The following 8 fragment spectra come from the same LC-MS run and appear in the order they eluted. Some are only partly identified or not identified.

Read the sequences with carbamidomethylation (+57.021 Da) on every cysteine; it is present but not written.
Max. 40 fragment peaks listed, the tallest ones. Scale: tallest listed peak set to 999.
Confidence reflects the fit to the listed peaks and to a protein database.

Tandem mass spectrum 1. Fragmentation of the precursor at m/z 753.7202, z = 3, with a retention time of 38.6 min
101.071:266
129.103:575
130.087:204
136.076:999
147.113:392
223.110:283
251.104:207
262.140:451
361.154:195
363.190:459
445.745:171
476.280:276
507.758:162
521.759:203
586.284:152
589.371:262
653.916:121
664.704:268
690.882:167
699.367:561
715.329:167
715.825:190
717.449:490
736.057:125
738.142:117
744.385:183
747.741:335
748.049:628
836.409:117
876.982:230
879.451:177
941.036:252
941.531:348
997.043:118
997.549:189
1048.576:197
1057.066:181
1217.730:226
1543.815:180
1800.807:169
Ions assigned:
- 147.113: y1+
- 262.140: y2+
- 363.190: y3+
- 476.280: y4+
- 717.449: y6+
- 699.367: y17+++
- 251.104: b2+
- 129.103: y1-H2O+
- 130.087: y1-NH3+
- 361.154: b3-H2O+
- 223.110: a2+
- 748.049: prec-NH3+++
- 101.071: Imm-Q
- 136.076: Imm-Y
Match: YSQKEDKYEEEIKILTDK
Match probability: 90%
Modified residues: none | Precursor error: +3.1 ppm

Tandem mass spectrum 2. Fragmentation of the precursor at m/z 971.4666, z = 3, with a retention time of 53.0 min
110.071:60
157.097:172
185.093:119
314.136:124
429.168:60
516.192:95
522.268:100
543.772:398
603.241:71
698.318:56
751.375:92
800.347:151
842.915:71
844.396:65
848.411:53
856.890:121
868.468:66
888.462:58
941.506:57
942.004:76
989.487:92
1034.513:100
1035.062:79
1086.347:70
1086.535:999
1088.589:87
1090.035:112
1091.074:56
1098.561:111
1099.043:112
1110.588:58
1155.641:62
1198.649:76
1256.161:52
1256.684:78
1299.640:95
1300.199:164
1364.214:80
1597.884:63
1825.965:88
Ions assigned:
- 522.268: y4+
- 751.375: y6+
- 989.487: y8+
- 1086.535: y9+
- 543.772: y9++
- 1034.513: y17++
- 1299.640: y22++
- 185.093: b2+
- 314.136: b3+
- 516.192: b5+
- 800.347: b14++
- 856.890: b15++
- 1090.035: y18-NH3++
- 157.097: a2+
- 110.071: Imm-H
Match: SPESDSIQWFHNGNLIPTHTQPSYR via the M+1 peak
Match probability: 90%
Modified residues: none

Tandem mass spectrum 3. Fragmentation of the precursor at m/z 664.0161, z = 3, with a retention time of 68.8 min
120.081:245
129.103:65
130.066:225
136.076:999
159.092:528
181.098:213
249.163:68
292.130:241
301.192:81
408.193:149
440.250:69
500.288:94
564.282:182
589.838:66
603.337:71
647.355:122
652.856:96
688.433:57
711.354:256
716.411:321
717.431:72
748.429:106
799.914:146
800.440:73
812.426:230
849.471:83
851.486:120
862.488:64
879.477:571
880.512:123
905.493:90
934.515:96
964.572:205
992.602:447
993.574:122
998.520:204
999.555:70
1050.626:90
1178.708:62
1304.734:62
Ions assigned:
- 408.193: y3+
- 564.282: y5+
- 711.354: y6+
- 716.411: b6+
- 879.477: b7+
- 129.103: y1-H2O+
- 500.288: y5-CH4SO+
- 647.355: y6-CH4SO+
- 851.486: a7+
- 120.081: Imm-F
- 136.076: Imm-Y
- 159.092: Imm-W
Match: RPVYSLYIWTFGVNM(ox)K
Match probability: 90%
Modified residues: oxidation on M15 | Precursor error: +4.1 ppm

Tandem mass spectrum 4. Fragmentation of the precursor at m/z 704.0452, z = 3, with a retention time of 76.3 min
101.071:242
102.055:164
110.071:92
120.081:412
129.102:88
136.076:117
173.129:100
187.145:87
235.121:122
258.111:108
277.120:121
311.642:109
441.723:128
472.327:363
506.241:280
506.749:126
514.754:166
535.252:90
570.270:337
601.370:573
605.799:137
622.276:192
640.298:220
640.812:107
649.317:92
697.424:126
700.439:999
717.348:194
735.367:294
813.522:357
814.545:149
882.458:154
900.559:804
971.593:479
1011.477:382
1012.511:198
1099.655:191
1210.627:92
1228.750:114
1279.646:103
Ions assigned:
- 472.327: y4+
- 601.370: y5+
- 700.439: y6+
- 813.522: y7+
- 900.559: y8+
- 971.593: y9+
- 1099.655: y10+
- 235.121: b2+
- 622.276: b5+
- 311.642: b5++
- 735.367: b6+
- 441.723: b7++
- 1011.477: b8+
- 506.241: b8++
- 570.270: b9++
- 717.348: b6-H2O+
- 640.298: b11-H2O++
- 258.111: int(EQ)
- 277.120: int(FE)
- 101.071: Imm-Q
- 102.055: Imm-E
- 110.071: Imm-H
- 120.081: Imm-F
- 136.076: Imm-Y
Match: PHHYSIFEQASIVEALLR
Match probability: 98%
Modified residues: none | Precursor error: +6.2 ppm

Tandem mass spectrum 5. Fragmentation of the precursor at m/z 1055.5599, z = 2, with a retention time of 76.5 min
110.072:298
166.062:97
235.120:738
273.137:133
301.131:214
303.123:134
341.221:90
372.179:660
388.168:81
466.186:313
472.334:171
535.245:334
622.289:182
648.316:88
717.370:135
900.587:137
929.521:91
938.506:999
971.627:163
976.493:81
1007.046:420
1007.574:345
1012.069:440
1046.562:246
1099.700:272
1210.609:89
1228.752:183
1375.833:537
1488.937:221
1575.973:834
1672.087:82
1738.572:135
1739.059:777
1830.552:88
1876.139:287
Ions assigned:
- 938.506: y16++
- 235.120: b2+
- 372.179: b3+
- 535.245: b4+
- 1046.562: prec-H2O++
- 110.072: Imm-H
Match: PHHYSIFEQASIVEALLR
Match probability: 60%

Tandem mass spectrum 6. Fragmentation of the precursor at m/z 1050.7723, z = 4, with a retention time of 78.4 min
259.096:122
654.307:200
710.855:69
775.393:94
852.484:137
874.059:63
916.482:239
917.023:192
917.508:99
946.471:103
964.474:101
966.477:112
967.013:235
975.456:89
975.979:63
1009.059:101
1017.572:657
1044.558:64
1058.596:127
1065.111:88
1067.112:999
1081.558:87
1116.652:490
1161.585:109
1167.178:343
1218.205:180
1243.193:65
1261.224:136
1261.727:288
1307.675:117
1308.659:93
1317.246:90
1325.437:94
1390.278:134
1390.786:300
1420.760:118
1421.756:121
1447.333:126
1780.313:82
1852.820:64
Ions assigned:
- 916.482: y17++
- 967.013: y18++
- 259.096: b2+
- 654.307: b10++
- 710.855: b11++
- 975.456: b16-H2O++
Match: EELDKYWSQQIEESTTVVTTQSAEVGAAETTLTELRR via the M+1 peak
Match probability: 55%

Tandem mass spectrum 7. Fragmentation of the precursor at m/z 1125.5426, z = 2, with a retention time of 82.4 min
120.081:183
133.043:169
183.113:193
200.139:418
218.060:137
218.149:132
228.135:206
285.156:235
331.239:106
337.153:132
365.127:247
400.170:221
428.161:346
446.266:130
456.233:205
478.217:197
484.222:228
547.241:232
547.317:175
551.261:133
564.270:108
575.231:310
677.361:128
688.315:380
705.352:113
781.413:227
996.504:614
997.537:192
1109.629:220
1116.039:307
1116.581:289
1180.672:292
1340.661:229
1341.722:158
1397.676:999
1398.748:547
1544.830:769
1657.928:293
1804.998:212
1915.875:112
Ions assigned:
- 218.149: y2+
- 331.239: y3+
- 446.266: y4+
- 547.317: y5+
- 781.413: y7+
- 996.504: y9+
- 1340.661: y12+
- 1397.676: y13+
- 228.135: b2+
- 285.156: b3+
- 705.352: b6+
- 677.361: y6-NH3+
- 428.161: b4-NH3+
- 575.231: b5-NH3+
- 688.315: b6-NH3+
- 200.139: a2+
- 1116.039: prec-H2O++
- 218.060: int(GC)
- 365.127: int(GCF)
- 478.217: int(GCFL)
- 120.081: Imm-F
- 133.043: Imm-C(cam)
Match: QVGCFLFGCAISQSFTDIAK via the M+1 peak
Match probability: 90%
Modified residues: only the fixed ones

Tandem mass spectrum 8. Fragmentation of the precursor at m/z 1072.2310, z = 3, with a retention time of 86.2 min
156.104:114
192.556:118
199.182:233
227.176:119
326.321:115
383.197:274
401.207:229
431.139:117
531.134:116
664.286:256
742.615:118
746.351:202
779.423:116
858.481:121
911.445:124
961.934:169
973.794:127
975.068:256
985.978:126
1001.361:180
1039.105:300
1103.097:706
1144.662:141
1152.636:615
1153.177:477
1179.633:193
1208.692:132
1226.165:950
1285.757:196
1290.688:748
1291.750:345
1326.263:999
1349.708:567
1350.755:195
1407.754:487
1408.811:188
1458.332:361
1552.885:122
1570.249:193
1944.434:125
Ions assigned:
- 1103.097: y19++
- 1152.636: y20++
- 1226.165: y21++
- 1290.688: y22++
- 1407.754: y24++
- 401.207: b4+
- 383.197: b4-H2O+
- 746.351: b7-H2O+
Match: ADLTYAEFVQQYAFVRPVILQGLTDNSR
Match probability: 60%

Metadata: organism=Homo sapiens. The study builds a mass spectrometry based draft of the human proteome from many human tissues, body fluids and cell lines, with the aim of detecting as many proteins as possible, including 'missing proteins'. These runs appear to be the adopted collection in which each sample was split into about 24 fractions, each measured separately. Cleaved with trypsin. Precursors were fragmented using HCD.